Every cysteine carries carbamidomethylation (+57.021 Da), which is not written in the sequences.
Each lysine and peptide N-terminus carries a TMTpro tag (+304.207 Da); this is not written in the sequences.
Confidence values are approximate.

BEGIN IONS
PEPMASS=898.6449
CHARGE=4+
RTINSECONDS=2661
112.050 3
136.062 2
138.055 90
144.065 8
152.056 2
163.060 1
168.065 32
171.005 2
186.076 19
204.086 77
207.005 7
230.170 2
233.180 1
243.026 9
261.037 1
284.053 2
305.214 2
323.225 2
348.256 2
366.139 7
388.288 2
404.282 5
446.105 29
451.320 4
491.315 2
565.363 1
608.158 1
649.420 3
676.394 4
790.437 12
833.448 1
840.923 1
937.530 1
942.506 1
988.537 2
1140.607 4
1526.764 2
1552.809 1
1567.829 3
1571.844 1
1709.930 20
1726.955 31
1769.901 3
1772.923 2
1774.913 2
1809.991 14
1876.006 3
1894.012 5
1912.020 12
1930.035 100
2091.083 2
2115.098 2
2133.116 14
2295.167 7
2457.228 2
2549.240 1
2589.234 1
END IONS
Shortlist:
- VSGQNPTSSNK plus an N-glycan near 1865 Da; its composition is open (confidence 90%)
Fragment matches: 451.320 = y1 | 565.363 = y2 | 937.530 = y6 | 404.282 = b1 | 491.315 = b2 | 676.394 = b4 | 790.437 = b5 | 988.537 = b7 | 138.055 = ox HexNAc fragment | 144.065 = ox HexNAc fragment | 168.065 = ox HexNAc-2H2O | 186.076 = ox HexNAc-H2O | 204.086 = ox HexNAc | 366.139 = ox HexHexNAc | 1726.955 = Y0 | 1930.035 = Y1 | 2133.116 = Y2 | 2295.167 = Y3 | 2457.228 = Y4 | 305.214 = whole tag

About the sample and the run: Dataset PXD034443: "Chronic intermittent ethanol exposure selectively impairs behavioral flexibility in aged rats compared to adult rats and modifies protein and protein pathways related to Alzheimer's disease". Organism: Rattus norvegicus. Experimental condition: material: hippocampus; time: aged (70 weeks old at start); extract: phosphopeptide enrichment; tmt mix: ethanol gavage and water gavage rats; fraction: 11. The protease used was trypsin. The instrument in this experiment was Q Exactive HF.